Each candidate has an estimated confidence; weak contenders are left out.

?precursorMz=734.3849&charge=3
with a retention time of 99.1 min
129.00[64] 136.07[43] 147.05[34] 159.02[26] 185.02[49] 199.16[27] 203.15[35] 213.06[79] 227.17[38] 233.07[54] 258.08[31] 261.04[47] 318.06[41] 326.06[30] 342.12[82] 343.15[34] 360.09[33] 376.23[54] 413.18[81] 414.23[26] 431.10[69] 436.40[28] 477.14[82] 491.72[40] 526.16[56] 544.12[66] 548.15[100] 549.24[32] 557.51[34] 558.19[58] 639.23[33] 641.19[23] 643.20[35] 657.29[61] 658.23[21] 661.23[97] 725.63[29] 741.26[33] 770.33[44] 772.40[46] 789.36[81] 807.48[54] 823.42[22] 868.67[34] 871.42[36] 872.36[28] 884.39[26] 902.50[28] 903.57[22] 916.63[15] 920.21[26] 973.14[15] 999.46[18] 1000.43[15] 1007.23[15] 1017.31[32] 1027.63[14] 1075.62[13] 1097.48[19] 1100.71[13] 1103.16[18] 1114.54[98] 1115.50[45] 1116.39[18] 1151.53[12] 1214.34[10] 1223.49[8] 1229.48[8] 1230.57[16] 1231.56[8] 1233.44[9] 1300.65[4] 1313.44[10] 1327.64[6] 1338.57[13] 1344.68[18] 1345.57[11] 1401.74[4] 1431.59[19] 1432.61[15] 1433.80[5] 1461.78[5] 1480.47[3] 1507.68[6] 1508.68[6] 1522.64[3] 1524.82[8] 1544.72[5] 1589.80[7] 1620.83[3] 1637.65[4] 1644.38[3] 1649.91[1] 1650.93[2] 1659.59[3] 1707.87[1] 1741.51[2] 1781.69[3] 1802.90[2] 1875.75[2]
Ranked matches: {"EMVALLLSDDPDLQLATTQK": "99%"}
Mods: none | Calculated monoisotopic mass: 2200.1297 Da | Mass error: +1.4 ppm | Matched intensity: 52% | Bond coverage: 16 of 19 | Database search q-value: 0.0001 | Measured neutral mass: 2200.133 Da
Marked peaks:
129.00  y1-H2O
147.05  y1
233.07  a2
261.04  b2
360.09  b3
376.23  y3
431.10  b4
477.14  y4
526.16  b5-H2O
544.12  b5 or b10²⁺
548.15  y5
549.24  y5+i
558.19  y10²⁺
639.23  b6-H2O
641.19  b12-H2O²⁺
657.29  b6
658.23  b6+i
661.23  y6
770.33  b7
789.36  y7
884.39  y8-H2O
902.50  y8
999.46  y9-H2O
1017.31  y9
1027.63  y19-H2O²⁺ or b19²⁺
1097.48  y10-NH3
1114.54  y10
1115.50  y10+i
1229.48  y11
1327.64  y12-NH3
1344.68  y12
1345.57  y12+i
1431.59  y13
1432.61  y13+i
1522.64  b14-H2O
1544.72  y14

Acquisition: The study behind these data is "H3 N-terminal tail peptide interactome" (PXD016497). Sampled organism(s): Xenopus laevis. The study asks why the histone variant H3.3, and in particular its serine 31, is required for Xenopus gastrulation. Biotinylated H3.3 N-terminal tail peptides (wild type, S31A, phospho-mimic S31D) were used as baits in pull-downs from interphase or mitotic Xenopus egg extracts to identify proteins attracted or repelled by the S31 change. Sample conditions: material: egg extract; extract: biotinylated H3.3 N-terminal tail peptide pull-down, streptavidin beads. The enzyme used for digestion was trypsin. Fragment spectra were generated by HCD and measured on Orbitrap Fusion. Fragment masses are of low resolution, good to about 0.5 m/z.